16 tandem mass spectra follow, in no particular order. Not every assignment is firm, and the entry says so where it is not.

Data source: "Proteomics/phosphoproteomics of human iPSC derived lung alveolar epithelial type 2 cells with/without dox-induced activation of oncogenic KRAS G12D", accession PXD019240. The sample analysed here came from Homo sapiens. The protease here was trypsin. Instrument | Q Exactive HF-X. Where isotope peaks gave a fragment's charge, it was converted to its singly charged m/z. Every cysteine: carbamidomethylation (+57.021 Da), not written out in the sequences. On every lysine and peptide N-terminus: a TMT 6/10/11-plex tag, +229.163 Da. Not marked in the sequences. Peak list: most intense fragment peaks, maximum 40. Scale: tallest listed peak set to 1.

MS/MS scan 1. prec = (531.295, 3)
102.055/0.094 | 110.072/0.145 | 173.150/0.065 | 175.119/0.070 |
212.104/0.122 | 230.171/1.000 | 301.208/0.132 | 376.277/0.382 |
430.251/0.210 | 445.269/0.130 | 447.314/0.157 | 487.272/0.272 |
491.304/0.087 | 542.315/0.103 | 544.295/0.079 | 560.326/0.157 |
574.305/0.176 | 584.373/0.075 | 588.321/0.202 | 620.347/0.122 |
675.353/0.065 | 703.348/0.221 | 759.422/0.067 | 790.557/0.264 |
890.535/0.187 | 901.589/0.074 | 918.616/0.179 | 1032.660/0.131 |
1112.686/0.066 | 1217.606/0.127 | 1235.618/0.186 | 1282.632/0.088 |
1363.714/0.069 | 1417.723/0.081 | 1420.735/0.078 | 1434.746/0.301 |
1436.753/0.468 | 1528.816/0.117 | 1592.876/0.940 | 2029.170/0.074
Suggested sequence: SQEELREDK [0.99]
Peaks accounted for: {"Imm-E": 102.06, "tag ion": 230.17, "y1": 376.28, "y2": 491.30, "b3": 574.31, "y3": 620.35, "a4": 675.35, "b4": 703.35, "y4-NH3": 759.42}

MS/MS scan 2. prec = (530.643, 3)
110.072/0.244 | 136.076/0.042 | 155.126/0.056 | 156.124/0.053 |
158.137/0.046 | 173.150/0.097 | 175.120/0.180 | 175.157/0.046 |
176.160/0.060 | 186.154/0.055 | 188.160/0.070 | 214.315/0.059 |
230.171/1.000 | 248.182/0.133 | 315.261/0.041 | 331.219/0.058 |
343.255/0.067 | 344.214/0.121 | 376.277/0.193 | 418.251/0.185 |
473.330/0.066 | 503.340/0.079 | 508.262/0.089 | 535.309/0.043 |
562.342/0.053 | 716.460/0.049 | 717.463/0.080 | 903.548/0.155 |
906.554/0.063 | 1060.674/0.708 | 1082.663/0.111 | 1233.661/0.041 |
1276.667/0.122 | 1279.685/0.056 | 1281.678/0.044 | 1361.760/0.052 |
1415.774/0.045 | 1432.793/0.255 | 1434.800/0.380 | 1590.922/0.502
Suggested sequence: YDKYGEK [0.90]
Peaks accounted for: {"Imm-Y": 136.08, "tag ion": 230.17, "y1": 376.28, "b2": 508.26, "y3": 562.34, "y5": 1082.66}

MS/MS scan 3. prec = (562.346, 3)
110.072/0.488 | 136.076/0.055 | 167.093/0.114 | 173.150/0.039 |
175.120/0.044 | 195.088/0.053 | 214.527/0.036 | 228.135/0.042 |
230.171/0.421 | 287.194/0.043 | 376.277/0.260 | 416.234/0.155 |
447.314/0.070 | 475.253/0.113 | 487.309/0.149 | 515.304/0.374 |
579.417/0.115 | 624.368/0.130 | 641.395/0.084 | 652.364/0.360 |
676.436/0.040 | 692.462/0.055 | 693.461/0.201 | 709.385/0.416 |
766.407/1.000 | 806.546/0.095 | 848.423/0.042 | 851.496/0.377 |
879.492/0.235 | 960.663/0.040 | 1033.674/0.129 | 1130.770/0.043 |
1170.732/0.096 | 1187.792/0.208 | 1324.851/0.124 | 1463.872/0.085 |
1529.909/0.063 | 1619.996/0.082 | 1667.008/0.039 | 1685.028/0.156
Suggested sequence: GVPLPLVSWMK [0.55]
Peaks accounted for: {"tag ion": 230.17, "b1": 287.19, "y1": 376.28, "y9-H2O^2+": 641.40, "b5": 693.46, "b6": 806.55, "y5": 879.49, "precursor": 1685.03}

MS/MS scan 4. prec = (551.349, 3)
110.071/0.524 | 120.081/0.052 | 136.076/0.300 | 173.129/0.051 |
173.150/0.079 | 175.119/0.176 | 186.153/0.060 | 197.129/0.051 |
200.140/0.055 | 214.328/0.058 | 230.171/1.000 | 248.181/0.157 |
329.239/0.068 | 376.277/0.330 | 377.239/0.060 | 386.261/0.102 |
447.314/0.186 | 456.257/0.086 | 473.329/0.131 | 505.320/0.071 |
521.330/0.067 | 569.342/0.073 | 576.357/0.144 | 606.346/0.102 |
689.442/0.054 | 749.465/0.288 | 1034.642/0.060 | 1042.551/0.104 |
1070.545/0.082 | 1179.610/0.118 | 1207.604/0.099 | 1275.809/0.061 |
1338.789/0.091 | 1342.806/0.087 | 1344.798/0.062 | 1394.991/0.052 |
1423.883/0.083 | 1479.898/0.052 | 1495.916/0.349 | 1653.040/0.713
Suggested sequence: FTAKQLEK [0.90]
Peaks accounted for: {"Imm-F": 120.08, "tag ion": 230.17, "y1": 376.28, "b1": 377.24, "y2": 505.32, "a3": 521.33, "b5": 1034.64, "y7": 1275.81}

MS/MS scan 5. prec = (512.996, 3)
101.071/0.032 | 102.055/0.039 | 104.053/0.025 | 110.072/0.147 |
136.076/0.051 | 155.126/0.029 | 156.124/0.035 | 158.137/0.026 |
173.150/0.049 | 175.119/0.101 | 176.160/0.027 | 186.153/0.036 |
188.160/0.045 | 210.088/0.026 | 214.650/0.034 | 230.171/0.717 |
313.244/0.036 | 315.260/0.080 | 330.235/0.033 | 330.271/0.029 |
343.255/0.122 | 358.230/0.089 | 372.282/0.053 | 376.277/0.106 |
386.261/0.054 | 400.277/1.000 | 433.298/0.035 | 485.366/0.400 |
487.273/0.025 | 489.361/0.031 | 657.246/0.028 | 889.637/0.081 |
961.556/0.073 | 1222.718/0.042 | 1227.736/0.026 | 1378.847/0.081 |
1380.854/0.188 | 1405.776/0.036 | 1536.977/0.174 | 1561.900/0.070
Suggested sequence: QEFIKGK [0.90]
Peaks accounted for: {"Imm-Q": 101.07, "Imm-E": 102.06, "tag ion": 230.17, "a1": 330.24, "b1": 358.23, "y1": 376.28, "y2": 433.30, "b2": 487.27, "precursor": 1536.98}

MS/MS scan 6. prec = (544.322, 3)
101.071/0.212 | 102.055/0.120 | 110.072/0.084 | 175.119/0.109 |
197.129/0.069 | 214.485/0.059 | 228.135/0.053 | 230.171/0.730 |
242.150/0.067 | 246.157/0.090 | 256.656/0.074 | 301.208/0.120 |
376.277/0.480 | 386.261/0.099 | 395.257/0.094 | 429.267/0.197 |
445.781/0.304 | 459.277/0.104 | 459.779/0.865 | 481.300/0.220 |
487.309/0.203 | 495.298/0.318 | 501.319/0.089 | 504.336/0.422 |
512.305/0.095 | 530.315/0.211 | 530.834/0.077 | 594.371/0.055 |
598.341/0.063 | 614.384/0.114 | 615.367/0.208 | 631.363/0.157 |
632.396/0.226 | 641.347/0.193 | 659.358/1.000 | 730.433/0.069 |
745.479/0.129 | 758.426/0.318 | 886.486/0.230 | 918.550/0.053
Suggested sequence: AQTEVQLQQK [0.99]
Peaks accounted for: {"Imm-Q": 101.07, "Imm-E": 102.06, "internal VQ": 228.14, "tag ion": 230.17, "internal QL": 242.15, "b1": 301.21, "y1": 376.28, "b2": 429.27, "y2-NH3": 487.31, "y2": 504.34, "b3-H2O": 512.31, "b3": 530.32, "y3-H2O": 614.38, "y3-NH3": 615.37, "a4": 631.36, "y3": 632.40, "b4-H2O": 641.35, "b4": 659.36, "a5": 730.43, "y4": 745.48, "b5": 758.43, "b6": 886.49}

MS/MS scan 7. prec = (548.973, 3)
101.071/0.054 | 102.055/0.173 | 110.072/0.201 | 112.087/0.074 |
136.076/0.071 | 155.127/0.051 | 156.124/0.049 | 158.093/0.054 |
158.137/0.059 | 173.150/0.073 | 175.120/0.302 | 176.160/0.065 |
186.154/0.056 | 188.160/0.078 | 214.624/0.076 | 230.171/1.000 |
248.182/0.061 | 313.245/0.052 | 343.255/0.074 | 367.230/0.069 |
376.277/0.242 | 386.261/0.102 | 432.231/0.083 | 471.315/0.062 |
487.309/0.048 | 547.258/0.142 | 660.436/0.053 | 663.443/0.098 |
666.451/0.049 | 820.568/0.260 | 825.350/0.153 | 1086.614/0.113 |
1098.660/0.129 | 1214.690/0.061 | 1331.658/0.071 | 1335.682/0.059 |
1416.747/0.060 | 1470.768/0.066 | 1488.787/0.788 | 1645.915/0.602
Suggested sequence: SDDYDSKK [0.95]
Peaks accounted for: {"Imm-Y": 136.08, "tag ion": 230.17, "y1": 376.28, "b2": 432.23, "b3": 547.26, "y3": 820.57, "b5": 825.35, "y5": 1098.66}

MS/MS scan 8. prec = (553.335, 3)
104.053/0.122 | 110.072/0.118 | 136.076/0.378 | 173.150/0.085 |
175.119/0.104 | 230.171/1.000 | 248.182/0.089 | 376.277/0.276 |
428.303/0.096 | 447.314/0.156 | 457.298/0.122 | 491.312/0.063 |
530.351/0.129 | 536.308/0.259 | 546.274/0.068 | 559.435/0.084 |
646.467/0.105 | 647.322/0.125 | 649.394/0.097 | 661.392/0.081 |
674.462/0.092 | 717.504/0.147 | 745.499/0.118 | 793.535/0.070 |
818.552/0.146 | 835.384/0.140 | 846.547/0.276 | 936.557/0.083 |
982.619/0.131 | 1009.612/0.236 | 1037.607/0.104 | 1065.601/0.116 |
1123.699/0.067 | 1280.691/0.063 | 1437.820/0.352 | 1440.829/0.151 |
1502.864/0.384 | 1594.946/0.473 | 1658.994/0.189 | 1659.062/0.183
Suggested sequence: KSATYICK [0.99]
Peaks accounted for: {"Imm-Y": 136.08, "tag ion": 230.17, "y1": 376.28, "y2": 536.31, "a1": 559.44, "a2": 646.47, "y3": 649.39, "b2": 674.46, "a3": 717.50, "b3": 745.50, "a4": 818.55, "b4": 846.55, "b5": 1009.61}

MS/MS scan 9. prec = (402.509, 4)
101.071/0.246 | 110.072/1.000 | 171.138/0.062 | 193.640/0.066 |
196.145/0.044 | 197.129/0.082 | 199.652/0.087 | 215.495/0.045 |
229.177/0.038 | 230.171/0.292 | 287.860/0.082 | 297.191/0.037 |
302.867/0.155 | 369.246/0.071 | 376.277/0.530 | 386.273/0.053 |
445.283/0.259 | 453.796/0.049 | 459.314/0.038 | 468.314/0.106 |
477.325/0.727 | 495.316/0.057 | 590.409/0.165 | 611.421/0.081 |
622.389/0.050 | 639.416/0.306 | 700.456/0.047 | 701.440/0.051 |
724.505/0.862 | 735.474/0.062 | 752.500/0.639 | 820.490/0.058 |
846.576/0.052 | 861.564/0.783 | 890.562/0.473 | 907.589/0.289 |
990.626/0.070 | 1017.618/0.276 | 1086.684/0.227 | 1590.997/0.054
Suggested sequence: RVPGLHQLTK [0.99]
Peaks accounted for: {"Imm-Q": 101.07, "Imm-H": 110.07, "b1^2+": 193.64, "internal VP": 197.13, "tag ion": 230.17, "b6^3+": 297.19, "y1": 376.28, "b1": 386.27, "b6^2+": 445.28, "y2-H2O": 459.31, "b2-NH3": 468.31, "y2": 477.33, "y3": 590.41, "a4": 611.42, "b4-NH3": 622.39, "b4": 639.42, "y4-H2O": 700.46, "y4-NH3": 701.44, "a5": 724.51, "b5-NH3": 735.47, "b5": 752.50, "b7": 1017.62}

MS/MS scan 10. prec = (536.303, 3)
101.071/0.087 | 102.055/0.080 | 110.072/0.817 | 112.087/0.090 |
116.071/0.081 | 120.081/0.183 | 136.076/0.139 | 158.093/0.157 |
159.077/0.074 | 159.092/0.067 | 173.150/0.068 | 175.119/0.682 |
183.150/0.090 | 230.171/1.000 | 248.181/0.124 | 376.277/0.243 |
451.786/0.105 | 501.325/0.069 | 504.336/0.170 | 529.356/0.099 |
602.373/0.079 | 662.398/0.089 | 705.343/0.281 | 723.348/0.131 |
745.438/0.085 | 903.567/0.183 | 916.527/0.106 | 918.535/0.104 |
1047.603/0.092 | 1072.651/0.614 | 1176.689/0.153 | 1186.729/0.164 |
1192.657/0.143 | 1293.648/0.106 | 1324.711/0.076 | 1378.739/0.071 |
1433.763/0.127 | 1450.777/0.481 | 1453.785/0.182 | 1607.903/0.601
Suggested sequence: WSSDLKQER [0.90]
Peaks accounted for: {"Imm-Q": 101.07, "Imm-E": 102.06, "Imm-R-NH3": 112.09, "y1-NH3": 158.09, "Imm-W": 159.09, "y1": 175.12, "tag ion": 230.17, "y5^2+": 451.79, "b4": 705.34}

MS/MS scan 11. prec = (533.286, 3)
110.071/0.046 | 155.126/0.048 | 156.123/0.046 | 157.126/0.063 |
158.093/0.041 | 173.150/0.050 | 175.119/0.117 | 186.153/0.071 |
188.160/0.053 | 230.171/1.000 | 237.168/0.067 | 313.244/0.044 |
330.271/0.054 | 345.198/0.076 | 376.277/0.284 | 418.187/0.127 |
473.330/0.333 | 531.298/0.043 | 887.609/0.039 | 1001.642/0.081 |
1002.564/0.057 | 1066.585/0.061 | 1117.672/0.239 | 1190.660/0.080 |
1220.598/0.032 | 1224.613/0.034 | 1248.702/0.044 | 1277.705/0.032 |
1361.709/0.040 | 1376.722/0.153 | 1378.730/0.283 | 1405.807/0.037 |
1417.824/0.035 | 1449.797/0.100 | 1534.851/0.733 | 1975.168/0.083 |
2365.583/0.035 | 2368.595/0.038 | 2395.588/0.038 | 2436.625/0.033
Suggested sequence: DVSLKDCM[Oxidation]R [0.90]
Peaks accounted for: {"y1-NH3": 158.09, "y1": 175.12, "tag ion": 230.17, "b1": 345.20, "y3-CH4SO": 418.19, "b3": 531.30, "b5": 1001.64}

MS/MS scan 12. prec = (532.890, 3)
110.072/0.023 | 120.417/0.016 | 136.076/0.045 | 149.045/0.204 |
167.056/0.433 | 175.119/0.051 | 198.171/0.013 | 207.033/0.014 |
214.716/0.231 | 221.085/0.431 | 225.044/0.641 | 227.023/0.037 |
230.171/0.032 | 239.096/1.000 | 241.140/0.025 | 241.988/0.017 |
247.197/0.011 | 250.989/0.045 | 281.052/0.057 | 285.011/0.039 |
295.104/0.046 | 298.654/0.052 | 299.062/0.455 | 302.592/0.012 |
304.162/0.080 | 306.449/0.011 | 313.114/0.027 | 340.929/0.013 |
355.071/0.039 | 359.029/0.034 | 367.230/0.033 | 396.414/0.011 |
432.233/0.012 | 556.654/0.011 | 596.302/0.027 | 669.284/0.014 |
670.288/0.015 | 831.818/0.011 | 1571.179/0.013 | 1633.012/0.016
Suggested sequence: HNDCGDYSDER [0.90]
Peaks accounted for: {"Imm-H": 110.07, "Imm-Y": 136.08, "y1": 175.12, "tag ion": 230.17, "b2^2+": 241.14, "b3^2+": 298.65, "y2": 304.16, "b1": 367.23, "b3": 596.30, "y5": 669.28}

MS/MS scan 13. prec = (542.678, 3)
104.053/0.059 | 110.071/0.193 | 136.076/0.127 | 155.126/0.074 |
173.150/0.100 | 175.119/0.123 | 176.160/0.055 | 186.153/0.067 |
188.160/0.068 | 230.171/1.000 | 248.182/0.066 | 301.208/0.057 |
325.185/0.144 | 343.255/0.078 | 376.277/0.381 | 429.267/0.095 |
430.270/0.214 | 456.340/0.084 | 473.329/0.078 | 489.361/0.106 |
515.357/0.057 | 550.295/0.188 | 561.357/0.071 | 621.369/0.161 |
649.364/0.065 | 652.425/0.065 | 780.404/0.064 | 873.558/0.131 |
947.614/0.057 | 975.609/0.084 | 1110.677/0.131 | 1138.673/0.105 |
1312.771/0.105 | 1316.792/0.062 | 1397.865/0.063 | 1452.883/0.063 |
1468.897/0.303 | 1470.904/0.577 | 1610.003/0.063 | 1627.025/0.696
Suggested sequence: AKTNTYIK [0.90]
Peaks accounted for: {"Imm-Y": 136.08, "tag ion": 230.17, "b1": 301.21, "y1": 376.28, "y2": 489.36, "y3": 652.43, "b4": 873.56}

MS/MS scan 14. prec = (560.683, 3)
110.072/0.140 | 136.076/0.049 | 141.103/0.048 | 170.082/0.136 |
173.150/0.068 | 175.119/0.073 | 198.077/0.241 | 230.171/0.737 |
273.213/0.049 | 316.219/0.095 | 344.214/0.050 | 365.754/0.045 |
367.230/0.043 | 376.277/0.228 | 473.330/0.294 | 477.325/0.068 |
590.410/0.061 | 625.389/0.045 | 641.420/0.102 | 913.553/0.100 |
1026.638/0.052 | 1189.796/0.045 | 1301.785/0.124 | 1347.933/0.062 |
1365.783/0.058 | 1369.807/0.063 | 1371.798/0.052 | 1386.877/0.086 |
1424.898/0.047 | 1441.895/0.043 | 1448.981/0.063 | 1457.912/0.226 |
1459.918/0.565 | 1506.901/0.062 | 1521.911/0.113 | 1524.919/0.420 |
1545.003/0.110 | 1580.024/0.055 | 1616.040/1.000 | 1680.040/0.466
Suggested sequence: NM[Oxidation]KEILTK [0.90]
Peaks accounted for: {"tag ion": 230.17, "a1": 316.22, "b1": 344.21, "y1": 376.28, "y2": 477.33, "y3": 590.41, "b4-CH4SO": 913.55, "b5-CH4SO": 1026.64, "y6": 1189.80, "precursor": 1680.04}

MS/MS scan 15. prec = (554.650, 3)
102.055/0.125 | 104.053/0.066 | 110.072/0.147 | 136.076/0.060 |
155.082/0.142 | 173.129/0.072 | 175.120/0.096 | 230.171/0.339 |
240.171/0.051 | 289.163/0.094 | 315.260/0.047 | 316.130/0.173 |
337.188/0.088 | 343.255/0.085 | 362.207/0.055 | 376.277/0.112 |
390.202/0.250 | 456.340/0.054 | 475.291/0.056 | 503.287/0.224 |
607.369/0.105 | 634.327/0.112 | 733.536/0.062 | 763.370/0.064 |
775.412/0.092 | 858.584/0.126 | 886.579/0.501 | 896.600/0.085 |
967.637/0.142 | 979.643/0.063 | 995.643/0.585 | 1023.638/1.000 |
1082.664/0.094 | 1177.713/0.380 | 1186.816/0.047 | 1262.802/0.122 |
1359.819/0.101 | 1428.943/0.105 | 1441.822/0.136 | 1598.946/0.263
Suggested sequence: LIQM[Oxidation]RPFLENR [0.90]
Peaks accounted for: {"Imm-E": 102.06, "Imm-M": 104.05, "y1": 175.12, "tag ion": 230.17, "y2": 289.16, "a1": 315.26, "b1": 343.26, "b2": 456.34, "y6": 775.41}

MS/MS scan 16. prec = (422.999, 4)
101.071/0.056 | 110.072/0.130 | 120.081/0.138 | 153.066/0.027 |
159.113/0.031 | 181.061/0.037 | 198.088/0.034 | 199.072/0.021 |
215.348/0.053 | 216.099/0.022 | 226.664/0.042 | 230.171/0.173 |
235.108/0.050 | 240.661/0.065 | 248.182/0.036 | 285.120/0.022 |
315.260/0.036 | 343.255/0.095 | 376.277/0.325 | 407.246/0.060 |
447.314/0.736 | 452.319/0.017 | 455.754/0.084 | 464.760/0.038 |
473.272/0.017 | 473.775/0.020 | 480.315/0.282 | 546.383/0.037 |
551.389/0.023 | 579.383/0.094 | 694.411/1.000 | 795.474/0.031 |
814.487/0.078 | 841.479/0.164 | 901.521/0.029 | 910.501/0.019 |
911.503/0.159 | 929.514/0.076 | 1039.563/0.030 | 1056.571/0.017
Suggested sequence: IHVDFSQSVAK [0.99]
Peaks accounted for: {"Imm-Q": 101.07, "Imm-H": 110.07, "Imm-F": 120.08, "internal SQ-H2O": 198.09, "internal SQ": 216.10, "tag ion": 230.17, "internal FS": 235.11, "b2^2+": 240.66, "a1": 315.26, "b1": 343.26, "y1": 376.28, "y2": 447.31, "a2": 452.32, "b6-H2O^2+": 455.75, "b6^2+": 464.76, "b2": 480.32, "y3": 546.38, "a3": 551.39, "b3": 579.38, "b4": 694.41, "b5": 841.48, "b6-H2O": 910.50, "b7": 1056.57}